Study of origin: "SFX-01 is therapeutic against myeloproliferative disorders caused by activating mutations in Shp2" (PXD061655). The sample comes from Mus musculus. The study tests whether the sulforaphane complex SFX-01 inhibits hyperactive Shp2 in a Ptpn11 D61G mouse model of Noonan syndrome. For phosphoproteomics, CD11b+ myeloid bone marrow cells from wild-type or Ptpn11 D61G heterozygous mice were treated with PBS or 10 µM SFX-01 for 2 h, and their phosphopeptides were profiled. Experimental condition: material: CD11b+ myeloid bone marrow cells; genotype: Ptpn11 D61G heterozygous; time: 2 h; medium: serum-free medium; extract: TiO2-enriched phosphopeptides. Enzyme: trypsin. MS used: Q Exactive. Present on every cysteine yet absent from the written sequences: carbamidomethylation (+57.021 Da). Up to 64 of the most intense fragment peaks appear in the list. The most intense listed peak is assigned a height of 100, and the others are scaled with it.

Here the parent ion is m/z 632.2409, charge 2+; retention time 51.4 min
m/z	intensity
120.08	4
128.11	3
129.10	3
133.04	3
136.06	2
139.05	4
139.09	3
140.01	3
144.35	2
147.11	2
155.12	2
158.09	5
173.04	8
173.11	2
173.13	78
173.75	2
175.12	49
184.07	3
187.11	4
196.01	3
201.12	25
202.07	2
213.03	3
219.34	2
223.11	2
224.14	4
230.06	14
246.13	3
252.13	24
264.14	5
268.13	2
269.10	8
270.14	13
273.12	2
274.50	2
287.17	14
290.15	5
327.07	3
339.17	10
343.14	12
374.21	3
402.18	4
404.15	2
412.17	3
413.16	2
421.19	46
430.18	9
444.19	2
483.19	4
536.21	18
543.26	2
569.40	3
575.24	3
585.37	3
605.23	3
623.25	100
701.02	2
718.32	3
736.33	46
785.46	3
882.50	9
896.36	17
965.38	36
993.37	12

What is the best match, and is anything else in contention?
1. SLS[Phospho]CLSDMDR - 99%

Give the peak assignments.
133.04 -> imm. C(cam) | 158.09 -> y_1-NH3 | 173.13 -> a_2 | 175.12 -> y_1 | 201.12 -> b_2 | 270.14 -> b_3-H3PO4 | 273.12 -> y_2-NH3 | 290.15 -> y_2 | 404.15 -> y_3-NH3 | 421.19 -> y_3 | 430.18 -> b_4-H3PO4 | 483.19 -> y_8-H3PO4^2+ | 536.21 -> y_4 | 543.26 -> b_5-H3PO4 | 605.23 -> y_5-H2O | 623.25 -> y_5 | 718.32 -> y_6-H2O | 736.33 -> y_6 | 896.36 -> y_7 | 965.38 -> y_8-H3PO4

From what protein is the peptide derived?
Protein phosphatase 1 regulatory subunit (Ppp1r3d, A2AJW4), residues 23 to 32.